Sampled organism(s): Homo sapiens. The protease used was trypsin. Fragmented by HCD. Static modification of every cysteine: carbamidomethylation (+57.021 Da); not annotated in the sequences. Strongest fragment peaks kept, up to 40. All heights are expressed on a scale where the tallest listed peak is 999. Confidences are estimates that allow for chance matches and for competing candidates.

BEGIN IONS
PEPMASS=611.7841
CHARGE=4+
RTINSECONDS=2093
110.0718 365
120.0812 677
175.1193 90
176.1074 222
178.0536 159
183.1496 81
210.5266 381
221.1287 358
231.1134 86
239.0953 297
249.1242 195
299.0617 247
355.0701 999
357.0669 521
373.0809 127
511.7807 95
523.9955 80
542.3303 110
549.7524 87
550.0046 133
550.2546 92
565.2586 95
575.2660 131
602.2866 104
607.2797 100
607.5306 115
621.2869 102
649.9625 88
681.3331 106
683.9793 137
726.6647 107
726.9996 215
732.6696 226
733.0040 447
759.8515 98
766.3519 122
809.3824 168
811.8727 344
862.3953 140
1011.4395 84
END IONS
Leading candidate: FTFTSHTPGDHQICLHSN(deam)STR - 0.85; else FTFTSHTPGDHQ(deam)ICLHSNSTR - 0.05
These differ only in where the modification sits.
Calculated monoisotopic mass: 2443.0975 Da | Error: +4.0 ppm | Backbone bonds with an ion: 7 of 20 | Taxon: Homo sapiens
Fragment assignments for the first candidate: 120.0812 is imm F, 733.0040 is y19+++ iso1, 110.0718 is imm H, 221.1287 is a2, 811.8727 is y14++, 732.6696 is y19+++, 249.1242 is b2, 862.3953 is y15++, 550.0046 is y19++++ iso1, 575.2660 is y15+++, 766.3519 is y20+++, 607.5306 is parent-NH3++++, 607.2797 is parent-H2O++++, 565.2586 is y5, 550.2546 is y19++++ iso2, 175.1193 is y1, 649.9625 is y17+++, 549.7524 is y19++++, 231.1134 is b2-H2O